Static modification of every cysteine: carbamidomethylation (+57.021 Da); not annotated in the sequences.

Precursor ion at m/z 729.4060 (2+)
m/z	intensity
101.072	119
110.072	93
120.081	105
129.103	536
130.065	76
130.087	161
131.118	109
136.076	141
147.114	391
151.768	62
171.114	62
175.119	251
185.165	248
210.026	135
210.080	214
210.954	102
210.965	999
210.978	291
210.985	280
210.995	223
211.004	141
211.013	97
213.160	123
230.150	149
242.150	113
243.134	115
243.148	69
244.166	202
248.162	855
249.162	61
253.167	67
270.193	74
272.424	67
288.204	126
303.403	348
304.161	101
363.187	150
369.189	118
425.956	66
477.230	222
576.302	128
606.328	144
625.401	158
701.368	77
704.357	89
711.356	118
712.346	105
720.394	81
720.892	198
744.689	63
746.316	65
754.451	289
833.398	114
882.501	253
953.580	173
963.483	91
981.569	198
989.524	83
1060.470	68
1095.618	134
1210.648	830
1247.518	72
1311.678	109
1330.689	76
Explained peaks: 101.072: immonium Q, 129.103: y1-H2O, 130.087: y1-NH3, 147.114: y1, 230.150: y2-H2O, 243.134: internal-EL, 248.162: y2, 253.167: b2-NH3, 270.193: b2, 363.187: y3, 477.230: y4, 576.302: y5, 625.401: b5, 704.357: y6, 720.394: precursor-H2O²⁺, 720.892: precursor-NH3²⁺, 754.451: b6, 833.398: y7, 882.501: b7, 953.580: a8, 981.569: b8, 1095.618: b9, 1210.648: b10, 1311.678: b11
Suggested sequence: LRELLEQVNDTK (prob. 99%)
Modified residues: none
Elemental formula: C62H108N18O22
Error: +6.1 ppm
Intensity explained: 48%
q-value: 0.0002
Protein: Dihydroorotate dehydrogenase (quinone), mitochondrial (Dhod, P32748)
Residues: 233-244
Species: Drosophila melanogaster
Measured neutral mass: 1456.797 Da
Order not shown by the fragments: L1-R2, E3-L5

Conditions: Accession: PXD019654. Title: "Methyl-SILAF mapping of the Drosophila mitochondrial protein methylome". Organism: Drosophila melanogaster. The proteins underwent trypsin digestion. Fragmentation by HCD.